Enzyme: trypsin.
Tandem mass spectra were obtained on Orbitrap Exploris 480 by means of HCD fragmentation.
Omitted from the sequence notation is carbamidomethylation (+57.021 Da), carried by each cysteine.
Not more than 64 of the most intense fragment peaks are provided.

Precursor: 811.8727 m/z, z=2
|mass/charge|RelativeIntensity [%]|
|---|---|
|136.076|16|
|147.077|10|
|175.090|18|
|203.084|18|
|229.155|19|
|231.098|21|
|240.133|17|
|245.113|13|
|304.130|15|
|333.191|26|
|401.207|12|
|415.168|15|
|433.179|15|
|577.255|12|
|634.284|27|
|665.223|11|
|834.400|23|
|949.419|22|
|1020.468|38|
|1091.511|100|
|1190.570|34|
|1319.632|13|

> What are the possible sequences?
MATEVAADSLGDEWK
Probability: 0.99

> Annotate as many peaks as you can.
- y10, 1091.511
- y9, 1020.468
- y11, 1190.570
- y5, 634.284
- y2, 333.191
- y7, 834.400
- y8, 949.419
- int. TE, 231.098
- b2, 203.084
- a2, 175.090
- b3, 304.130
- b4-H2O, 415.168
- b4, 433.179
- y12, 1319.632
- y4, 577.255

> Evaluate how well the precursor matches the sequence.
m/z (calc) = 811.8720; error = +0.9 ppm.